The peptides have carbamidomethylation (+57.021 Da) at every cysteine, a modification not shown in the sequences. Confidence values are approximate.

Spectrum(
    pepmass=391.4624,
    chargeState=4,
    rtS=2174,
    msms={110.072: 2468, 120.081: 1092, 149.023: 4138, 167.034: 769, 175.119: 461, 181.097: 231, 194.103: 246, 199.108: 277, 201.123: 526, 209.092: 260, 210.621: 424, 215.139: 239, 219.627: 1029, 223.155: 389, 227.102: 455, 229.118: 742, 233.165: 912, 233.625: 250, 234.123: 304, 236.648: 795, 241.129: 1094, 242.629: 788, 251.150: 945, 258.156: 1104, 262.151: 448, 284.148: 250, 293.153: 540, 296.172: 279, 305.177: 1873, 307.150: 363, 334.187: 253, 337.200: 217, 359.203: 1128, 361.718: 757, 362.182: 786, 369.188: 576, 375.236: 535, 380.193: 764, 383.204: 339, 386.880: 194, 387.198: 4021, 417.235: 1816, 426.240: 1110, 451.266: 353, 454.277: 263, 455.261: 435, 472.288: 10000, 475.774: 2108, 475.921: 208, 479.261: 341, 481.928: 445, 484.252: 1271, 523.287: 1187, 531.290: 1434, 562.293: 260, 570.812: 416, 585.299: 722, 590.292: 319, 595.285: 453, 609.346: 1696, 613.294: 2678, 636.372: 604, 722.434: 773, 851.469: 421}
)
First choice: TREPEVELHPLSR (almost certain)
Chemical formula: C67H111N21O22; Monoisotopic mass: 1561.8213 Da; Mass error: -0.5 ppm; Share of listed intensity explained: 77%; Cleavages seen: 11 of 12; From protein: Uncharacterized protein C3orf20 (C3orf20, Q8ND61); Position in protein: 878-890; Species: Homo sapiens; Measured neutral mass: 1561.820 Da; Order taken from the database: T1-R2
Assigned peaks:
y1	175.119
y2	262.151
y3	375.236
y4	472.288
y4++	236.648
y5	609.346
y5++	305.177
y6	722.434
y6++	361.718
y7	851.469
y7++	426.240
y8++	475.774
b2	258.156
b3	387.198
b3++	194.103
b4	484.252
b4++	242.629
b5	613.294
b5++	307.150
y4-H2O	454.277
y4-NH3	455.261
y5-H2O++	296.172
y7-H2O++	417.235
y9-H2O++	531.290
b2-NH3	241.129
b3-H2O	369.188
b4-H2O++	233.625
b5-H2O	595.285
a3	359.203
a5	585.299
int. EP-CO	199.108
int. LS	201.123
int. EP-H2O	209.092
int. LH-CO	223.155
int. EP	227.102
int. EV	229.118
int. LH	251.150
int. ELH-H2O	362.182
int. ELH	380.193
int. REP	383.204
int. VELH	479.261
imm(H)	110.072

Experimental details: Species sampled: Homo sapiens. Digest: trypsin. Dissociation method: HCD.